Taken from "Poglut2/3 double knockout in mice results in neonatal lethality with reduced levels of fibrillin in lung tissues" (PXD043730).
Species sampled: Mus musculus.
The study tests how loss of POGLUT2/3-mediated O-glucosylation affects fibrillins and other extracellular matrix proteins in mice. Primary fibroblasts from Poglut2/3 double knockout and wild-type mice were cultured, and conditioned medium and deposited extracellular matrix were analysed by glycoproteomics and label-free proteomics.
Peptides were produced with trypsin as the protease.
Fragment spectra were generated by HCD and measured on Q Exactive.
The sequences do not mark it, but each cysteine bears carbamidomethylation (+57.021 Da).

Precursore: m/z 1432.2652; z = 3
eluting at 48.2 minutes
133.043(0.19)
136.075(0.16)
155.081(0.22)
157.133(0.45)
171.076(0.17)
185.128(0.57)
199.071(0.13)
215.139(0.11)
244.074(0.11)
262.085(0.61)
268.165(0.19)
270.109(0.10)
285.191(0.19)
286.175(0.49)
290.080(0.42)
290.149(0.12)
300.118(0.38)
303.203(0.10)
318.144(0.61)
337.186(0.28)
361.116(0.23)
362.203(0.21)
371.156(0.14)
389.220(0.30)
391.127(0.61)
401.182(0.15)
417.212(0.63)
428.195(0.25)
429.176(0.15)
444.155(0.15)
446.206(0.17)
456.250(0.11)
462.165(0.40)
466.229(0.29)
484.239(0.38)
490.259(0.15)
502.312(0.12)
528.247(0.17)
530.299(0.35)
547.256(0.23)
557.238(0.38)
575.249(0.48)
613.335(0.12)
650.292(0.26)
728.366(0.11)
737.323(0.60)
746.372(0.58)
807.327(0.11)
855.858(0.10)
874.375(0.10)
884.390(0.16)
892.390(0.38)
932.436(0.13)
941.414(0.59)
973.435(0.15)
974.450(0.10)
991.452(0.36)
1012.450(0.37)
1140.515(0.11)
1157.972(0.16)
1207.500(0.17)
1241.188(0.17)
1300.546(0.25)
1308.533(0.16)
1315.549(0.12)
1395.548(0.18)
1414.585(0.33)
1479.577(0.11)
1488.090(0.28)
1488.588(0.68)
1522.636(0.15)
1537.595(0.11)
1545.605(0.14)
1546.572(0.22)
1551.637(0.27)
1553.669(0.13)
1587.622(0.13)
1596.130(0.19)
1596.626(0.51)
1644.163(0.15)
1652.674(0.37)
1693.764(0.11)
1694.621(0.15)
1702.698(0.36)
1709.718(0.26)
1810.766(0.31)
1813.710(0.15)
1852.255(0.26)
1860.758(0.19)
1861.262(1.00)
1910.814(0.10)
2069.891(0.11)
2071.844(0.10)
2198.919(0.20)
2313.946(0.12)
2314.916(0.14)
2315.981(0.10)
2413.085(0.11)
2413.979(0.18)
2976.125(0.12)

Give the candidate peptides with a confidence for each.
{"ALTCEPGYVLTDGECTDVDECVTGTHNCQAGFSCQNTK": "confident, 99%"}

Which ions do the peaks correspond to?
133.043 C(cam) immonium, 136.075 Y immonium, 155.081 internal PG, 157.133 a2, 185.128 b2, 215.139 internal LT, 244.074 internal TC-H2O, 262.085 internal TC, 268.165 b3-H2O, 286.175 b3, 290.080 internal CE, 318.144 internal PGY, 362.203 y3, 391.127 internal TCE, 417.212 internal PGYV, 428.195 b4-H2O, 444.155 internal CEPG, 446.206 b4, 490.259 y4, 530.299 internal PGYVL, 547.256 a5, 557.238 b5-H2O, 575.249 b5, 650.292 y5, 737.323 y6, 874.375 b8-H2O, 884.390 y7, 892.390 b8, 941.414 y8, 973.435 b9-H2O, 991.452 b9, 1012.450 y9, 1140.515 y10, 1300.546 y11, 1414.585 y12, 1479.577 y26-NH3(2+), 1488.090 y26(2+), 1488.588 y26(2+) isotope, 1545.605 y27(2+), 1551.637 y13, 1587.622 y28-NH3(2+), 1596.130 y28(2+), 1596.626 y28(2+) isotope, 1644.163 y29-NH3(2+), 1652.674 y14, 1709.718 y15, 1810.766 y16, 1852.255 y33-NH3(2+), 1860.758 y33(2+), 2069.891 y18, 2198.919 y19, 2313.946 y20

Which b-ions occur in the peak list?
b2, b3, b4, b5, b8 and b9.